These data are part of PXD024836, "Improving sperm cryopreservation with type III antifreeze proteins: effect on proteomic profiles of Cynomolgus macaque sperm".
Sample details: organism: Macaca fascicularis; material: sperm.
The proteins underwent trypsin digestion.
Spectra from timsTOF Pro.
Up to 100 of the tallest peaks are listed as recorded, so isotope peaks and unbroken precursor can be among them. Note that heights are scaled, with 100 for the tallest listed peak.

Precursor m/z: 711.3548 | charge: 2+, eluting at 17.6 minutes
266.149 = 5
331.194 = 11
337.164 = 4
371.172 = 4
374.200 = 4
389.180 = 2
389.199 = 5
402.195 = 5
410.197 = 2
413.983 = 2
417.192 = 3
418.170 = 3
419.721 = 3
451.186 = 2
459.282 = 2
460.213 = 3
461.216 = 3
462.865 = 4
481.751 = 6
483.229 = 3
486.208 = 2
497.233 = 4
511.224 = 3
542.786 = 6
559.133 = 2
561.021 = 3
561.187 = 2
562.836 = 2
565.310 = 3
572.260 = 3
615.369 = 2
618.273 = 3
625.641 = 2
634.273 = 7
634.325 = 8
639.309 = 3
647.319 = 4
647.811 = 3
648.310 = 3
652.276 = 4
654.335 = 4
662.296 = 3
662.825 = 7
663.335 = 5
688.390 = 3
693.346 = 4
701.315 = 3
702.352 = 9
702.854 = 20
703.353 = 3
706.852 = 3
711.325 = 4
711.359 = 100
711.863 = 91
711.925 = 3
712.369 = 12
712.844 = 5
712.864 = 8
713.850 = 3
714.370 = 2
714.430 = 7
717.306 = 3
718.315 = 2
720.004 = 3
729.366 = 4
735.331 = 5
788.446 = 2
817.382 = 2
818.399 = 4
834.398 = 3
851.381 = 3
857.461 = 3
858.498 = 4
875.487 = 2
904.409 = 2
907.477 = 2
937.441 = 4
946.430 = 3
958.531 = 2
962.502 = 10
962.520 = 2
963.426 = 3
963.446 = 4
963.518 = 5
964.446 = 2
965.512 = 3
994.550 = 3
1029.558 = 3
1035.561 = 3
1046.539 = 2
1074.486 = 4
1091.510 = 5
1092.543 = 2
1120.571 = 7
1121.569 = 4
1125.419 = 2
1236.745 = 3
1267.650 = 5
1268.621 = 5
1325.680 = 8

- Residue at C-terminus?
  The residue is lysine (K).

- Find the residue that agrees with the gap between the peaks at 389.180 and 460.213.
  The peaks are 71.033 apart, matching alanine (A) with residue mass 71.037.

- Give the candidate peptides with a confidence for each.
  PGFSASSTVEKPSK
Match probability: 0.99

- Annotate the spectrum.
  331.194 y3, 371.172 b4-H2O, 389.180 b4, 417.192 internal-STVE, 459.282 y4, 460.213 b5, 481.751 y9++, 634.273 b7, 634.325 y12++, 654.335 y13-NH3++, 662.825 y13++, 702.352 prec-H2O++, 702.854 prec-NH3++, 703.353 prec-NH3++ isotope, 711.359 prec++, 711.863 prec++ isotope, 712.369 prec++ 2nd isotope, 717.306 b8-H2O, 718.315 b8-H2O isotope, 735.331 b8, 788.446 y7, 834.398 b9, 857.461 y8-H2O, 875.487 y8, 962.520 y9, 963.446 b10, 964.446 b10 isotope, 1074.486 b11-NH3, 1091.510 b11, 1120.571 y11, 1121.569 y11 isotope, 1267.650 y12

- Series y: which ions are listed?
  y3, y4, y7, y8, y9, y11, y12 and y13.

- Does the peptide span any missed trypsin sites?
  Zero missed sites.

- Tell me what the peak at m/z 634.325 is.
  Identity of m/z 634.325: y12++ - the last 12 residues (FSASSTVEKPSK), charge 2+.